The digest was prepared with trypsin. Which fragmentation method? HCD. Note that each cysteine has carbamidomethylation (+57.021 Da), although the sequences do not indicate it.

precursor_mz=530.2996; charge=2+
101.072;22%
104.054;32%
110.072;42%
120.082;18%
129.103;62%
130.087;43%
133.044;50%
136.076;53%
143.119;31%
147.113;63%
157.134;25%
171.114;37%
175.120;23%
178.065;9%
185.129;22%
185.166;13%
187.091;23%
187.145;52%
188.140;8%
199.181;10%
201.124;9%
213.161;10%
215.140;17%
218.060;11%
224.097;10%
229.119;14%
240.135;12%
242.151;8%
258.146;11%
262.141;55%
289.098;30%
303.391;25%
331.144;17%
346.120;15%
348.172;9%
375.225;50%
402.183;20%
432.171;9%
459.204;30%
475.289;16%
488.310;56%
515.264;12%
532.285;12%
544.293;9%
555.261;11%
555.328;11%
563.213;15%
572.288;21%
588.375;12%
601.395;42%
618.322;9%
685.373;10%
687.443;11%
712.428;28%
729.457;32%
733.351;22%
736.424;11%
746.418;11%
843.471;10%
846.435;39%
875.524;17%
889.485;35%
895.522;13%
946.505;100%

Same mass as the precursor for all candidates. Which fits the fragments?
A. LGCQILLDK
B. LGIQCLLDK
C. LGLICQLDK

A, LGCQILLDK. Matched fragment ions of the b and y series: 13 for A, 9 for B and 7 for C.

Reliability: confident
Peaks accounted for: 147.113 [y1 +K], 262.141 [y2 +D], 375.225 [y3 +L], 488.310 [y4 +L], 601.395 [y5 +I], 729.457 [y6 +Q], 889.485 [y7 +C], 946.505 [y8 +G], 171.114 [b2 +LG], 331.144 [b3 +C], 459.204 [b4 +Q], 572.288 [b5 +I], 685.373 [b6 +L], 129.103 [y1-H2O], 130.087 [y1-NH3], 712.428 [y6-NH3], 555.261 [b5-NH3], 143.119 [a2], 544.293 [a5], 201.124 [int(LD-CO)], 218.060 [int(GC)], 229.119 [int(LD)], 242.151 [int(QI)], 289.098 [int(CQ)], 346.120 [int(GCQ)], 402.183 [int(CQI)], 515.264 [int(CQIL)], 101.072 [imm. Q], 133.044 [imm. C(cam)]
Likely co-fragmented peptide: LASTVISQLK, 2+, precursor 530.33. Ions: 185.129 [b2], 475.289 [y4], 588.375 [y5], 687.443 [y6], 875.524 [y8]